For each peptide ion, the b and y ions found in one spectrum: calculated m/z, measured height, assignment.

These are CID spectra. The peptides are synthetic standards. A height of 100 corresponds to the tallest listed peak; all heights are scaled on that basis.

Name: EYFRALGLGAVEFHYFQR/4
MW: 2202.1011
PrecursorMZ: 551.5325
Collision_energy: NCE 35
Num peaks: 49
175.119 1 y1
225.627 1 y3^2
250.794 1 y5^3
293.113 1 b2
303.178 1 y2
307.158 1 y4^2
375.854 3 y8^3
390.706 2 b6^2
399.533 2 y9^3
418.540 9 y10^3
419.216 9 b7^2
440.182 1 b3
449.222 5 y6^2
450.246 1 y3
456.235 18 y11^3
475.758 24 b8^2
504.269 2 b9^2
512.937 1 y13^3
513.743 7 y7^2
530.940 5 b14^3
539.788 2 b10^2
585.295 1 b15^3
588.650 3 y15^3
598.796 12 y9^2
613.309 1 y4
627.307 82 y10^2
634.318 1 b16^3
667.320 1 b5
683.849 13 y11^2
692.027 1 y17^3
712.359 100 y12^2
727.377 2 b13^2
750.368 1 y5
768.902 1 y13^2
780.404 1 b6
804.420 1 y14^2
837.425 1 b7
877.438 1 b15^2
882.471 1 y15^2
897.437 1 y6
950.509 1 b8
1007.531 1 b9
1026.479 1 y7
1037.536 1 y17^2
1078.568 1 b10
1125.548 1 y8
1177.636 1 b11
1253.606 1 y10
1306.679 1 b12

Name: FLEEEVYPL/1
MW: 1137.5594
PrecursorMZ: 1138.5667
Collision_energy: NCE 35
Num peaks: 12
390.202 1 b3
392.218 1 y3
491.286 1 y4
519.245 2 b4
620.329 1 y5
648.288 3 b5
747.356 20 b6
749.372 1 y6
878.414 1 y7
910.419 100 b7
991.498 1 y8
1007.472 3 b8

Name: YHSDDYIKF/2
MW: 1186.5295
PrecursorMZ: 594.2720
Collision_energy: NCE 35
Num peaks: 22
166.086 1 y1
252.098 1 b4^2
294.181 23 y2
301.130 66 b2
309.611 1 b5^2
343.181 2 y5^2
388.162 5 b3
391.143 1 b6^2
407.265 3 y3
447.685 1 b7^2
503.188 20 b4
511.733 28 b8^2
512.740 46 y8^2
570.329 17 y4
618.215 14 b5
685.356 8 y5
781.279 15 b6
800.383 7 y6
887.415 90 y7
894.363 100 b7
1022.458 10 b8
1024.473 1 y8